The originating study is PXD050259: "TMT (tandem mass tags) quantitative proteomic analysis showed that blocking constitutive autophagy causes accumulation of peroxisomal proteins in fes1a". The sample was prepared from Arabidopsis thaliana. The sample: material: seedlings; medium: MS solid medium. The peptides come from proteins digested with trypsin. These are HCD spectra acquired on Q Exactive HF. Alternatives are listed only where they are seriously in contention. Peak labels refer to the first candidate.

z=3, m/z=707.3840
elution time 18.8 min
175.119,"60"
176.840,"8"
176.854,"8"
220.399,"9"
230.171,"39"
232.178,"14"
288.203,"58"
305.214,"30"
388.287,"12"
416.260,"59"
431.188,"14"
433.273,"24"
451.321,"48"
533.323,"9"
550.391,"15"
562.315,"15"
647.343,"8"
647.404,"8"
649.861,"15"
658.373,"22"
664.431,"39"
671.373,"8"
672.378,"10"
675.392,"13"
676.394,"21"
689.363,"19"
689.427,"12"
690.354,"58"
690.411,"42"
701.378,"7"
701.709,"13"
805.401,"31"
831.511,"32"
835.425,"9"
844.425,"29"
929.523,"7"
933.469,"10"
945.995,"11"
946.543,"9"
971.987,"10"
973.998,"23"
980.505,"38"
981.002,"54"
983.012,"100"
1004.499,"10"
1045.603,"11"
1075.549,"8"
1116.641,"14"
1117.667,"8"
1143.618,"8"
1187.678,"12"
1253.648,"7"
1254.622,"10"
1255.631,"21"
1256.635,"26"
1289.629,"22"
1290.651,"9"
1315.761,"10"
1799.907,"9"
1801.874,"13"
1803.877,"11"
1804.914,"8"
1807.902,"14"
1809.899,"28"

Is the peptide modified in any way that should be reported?
Yes, it carries a TMTpro tag on the N-terminus and a TMTpro tag on K13.

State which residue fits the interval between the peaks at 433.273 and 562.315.
They sit 129.042 apart, and that matches glutamate (E) (residue mass 129.043).

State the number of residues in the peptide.
Length: 13 residues.

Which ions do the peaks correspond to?
305.214 (tag ion), 416.260 (y4++), 433.273 (b1), 451.321 (y1), 562.315 (b2), 649.861 (y9-NH3++), 658.373 (y9++), 701.378 (precursor-H2O+++), 701.709 (precursor-NH3+++), 805.401 (b4), 831.511 (y4), 835.425 (b12++), 844.425 (y12++), 929.523 (y5-NH3), 933.469 (b5), 946.543 (y5), 1004.499 (b6), 1045.603 (y6), 1075.549 (b7), 1116.641 (y7), 1187.678 (y8), 1289.629 (b9)

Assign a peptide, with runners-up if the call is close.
{"(+304.21)-QEQDQAAVDSHRK(+304.21)": "near certain, 99%"}

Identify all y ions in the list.
y1, y4, y5, y6, y7, y8, y9 and y12.

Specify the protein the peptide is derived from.
3-ketoacyl-CoA thiolase 2, peroxisomal (PED1, Q56WD9), residues 212 to 224.